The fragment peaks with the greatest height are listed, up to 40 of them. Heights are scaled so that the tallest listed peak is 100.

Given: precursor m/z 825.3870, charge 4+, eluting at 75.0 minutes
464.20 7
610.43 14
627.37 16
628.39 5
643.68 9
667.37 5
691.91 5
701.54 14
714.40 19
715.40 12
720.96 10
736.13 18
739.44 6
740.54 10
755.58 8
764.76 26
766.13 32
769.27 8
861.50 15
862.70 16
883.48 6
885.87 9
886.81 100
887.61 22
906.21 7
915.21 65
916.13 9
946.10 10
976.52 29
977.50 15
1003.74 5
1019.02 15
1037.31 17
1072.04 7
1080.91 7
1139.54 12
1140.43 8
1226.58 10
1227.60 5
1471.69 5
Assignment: [iTRAQ8plex]-ARPP[Oxidation]GQEMVDELQGPFSYDFSYW[Dioxidation]AR 55%; else [iTRAQ8plex]-ARPPGQEM[Oxidation]VDELQGPFSYDFSYW[Dioxidation]AR 25%; else [iTRAQ8plex]-ARP[Oxidation]PGQEMVDELQGPFSYDFSYW[Dioxidation]AR 10%
The doubt is over which residue is modified.
Protein match: Nodal modulator 1 (Nomo1, D3ZSA9) | Position in protein: 726-750 | Neutral mass: 3297.519 Da
Annotation, assuming the first: y3 (464.20) | y4 (627.37) | y5 (714.40) | y6 (861.50) | y7 (976.52) | y8 (1139.54) | y9 (1226.58) | y11++ (736.13) | y12++ (764.76) | b10++ (701.54) | b11++ (766.13) | b13++ (886.81) | b14++ (915.21) | b16++ (1037.31) | b17++ (1080.91) | y12-H2O++ (755.58) | b14-H2O++ (906.21) | y4 isotope (628.39) | y7 isotope (977.50) | y8 isotope (1140.43) | y9 isotope (1227.60)

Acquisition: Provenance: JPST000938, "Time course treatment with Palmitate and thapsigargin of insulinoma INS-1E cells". Taxonomy: Rattus rattus. Sample details: material: INS-1E insulinoma cells; strain: INS-1E. Digestion of the proteins employed trypsin. The peptide ions were fragmented by CID; the mass spectrometer was LTQ Orbitrap Velos. Low-resolution MS/MS; allow 0.5 m/z on fragment masses.